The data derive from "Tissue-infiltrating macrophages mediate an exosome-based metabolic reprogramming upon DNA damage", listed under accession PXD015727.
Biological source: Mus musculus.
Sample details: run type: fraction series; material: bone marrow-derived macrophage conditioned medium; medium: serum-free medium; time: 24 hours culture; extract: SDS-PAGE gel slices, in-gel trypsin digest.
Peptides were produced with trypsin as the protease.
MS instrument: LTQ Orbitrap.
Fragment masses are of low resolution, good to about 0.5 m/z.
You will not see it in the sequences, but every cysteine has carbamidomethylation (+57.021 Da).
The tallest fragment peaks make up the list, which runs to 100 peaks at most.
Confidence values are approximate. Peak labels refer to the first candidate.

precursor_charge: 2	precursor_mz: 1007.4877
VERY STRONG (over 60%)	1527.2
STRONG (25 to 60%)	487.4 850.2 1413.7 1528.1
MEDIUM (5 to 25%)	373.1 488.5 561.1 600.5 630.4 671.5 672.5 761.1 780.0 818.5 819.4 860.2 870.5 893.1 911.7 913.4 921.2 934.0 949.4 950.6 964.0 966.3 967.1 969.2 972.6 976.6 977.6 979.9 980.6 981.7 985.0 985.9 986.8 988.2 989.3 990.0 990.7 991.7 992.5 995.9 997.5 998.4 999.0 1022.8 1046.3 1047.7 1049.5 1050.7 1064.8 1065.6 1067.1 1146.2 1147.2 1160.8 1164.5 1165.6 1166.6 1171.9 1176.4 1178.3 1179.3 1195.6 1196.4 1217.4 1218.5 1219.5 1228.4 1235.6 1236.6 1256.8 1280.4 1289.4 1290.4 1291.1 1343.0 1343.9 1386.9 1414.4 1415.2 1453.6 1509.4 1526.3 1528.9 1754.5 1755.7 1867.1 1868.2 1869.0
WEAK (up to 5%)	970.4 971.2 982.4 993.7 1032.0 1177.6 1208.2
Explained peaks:
373.1 → y3
487.4 → y4
488.5 → y4 iso1
561.1 → b4
600.5 → y5
671.5 → y6
672.5 → y6 iso1
761.1 → b6-H2O
818.5 → y7
819.4 → y7 iso1
850.2 → b7
949.4 → y8
998.4 → precursor-H2O++
1050.7 → y9
1164.5 → y10
1165.6 → y10 iso1
1178.3 → b10-H2O
1196.4 → b10
1235.6 → y11
1236.6 → y11 iso1
1414.4 → b12
1415.2 → b12 iso1
1453.6 → y13
1509.4 → b13-H2O
1527.2 → b13
1528.1 → b13 iso1
What it could be:
1) [+42.0106]-M[+15.9949]EELSMANTMFALNLLK (0.85)
2) [+42.0106]-MEELSM[+15.9949]ANTMFALNLLK (0.10)
Mods: acetylation on the N-terminus and oxidation on M1
Formula: C87H144N20O28S3
Precursor error: -0.6 ppm
Matched intensity: 45%
Cleavages seen: 10 of 16
Source protein: Plasminogen activator inhibitor 2, macrophage (Serpinb2, P12388)
Protein positions: 1-17
Observed mass: 2012.961 Da
Order not fixed by the main ion series: M1-L4, S5-M6, L15-K17